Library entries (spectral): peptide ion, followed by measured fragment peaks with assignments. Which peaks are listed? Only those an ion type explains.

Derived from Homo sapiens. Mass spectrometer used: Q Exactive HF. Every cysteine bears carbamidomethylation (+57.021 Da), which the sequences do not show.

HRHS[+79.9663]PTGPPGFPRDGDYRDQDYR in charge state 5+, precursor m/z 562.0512
ion 110.072: 34 immonium H
ion 120.081: 24 immonium F
ion 136.076: 9 immonium Y
ion 158.093: 5 y1-NH3
ion 175.119: 18 y1
ion 250.628: 31 b4-H3PO4^2
ion 294.167: 15 b2
ion 299.155: 6 b5-H3PO4^2
ion 299.616: 4 b4^2
ion 321.155: 4 y2-NH3
ion 338.182: 100 y2
ion 349.678: 5 b6-H3PO4^2
ion 389.660: 6 b6-H2O^2
ion 407.152: 4 internal QDY
ion 500.249: 17 b4-H3PO4
ion 508.233: 58 y7^2
ion 552.746: 5 b10^2
ion 581.272: 5 y4
ion 651.965: 5 y16^3
ion 678.285: 27 y5-H2O
ion 737.005: 6 y19^3
ion 737.344: 11 y19^3+i
ion 997.450: 6 y7-H2O
Confidence in the match: 98%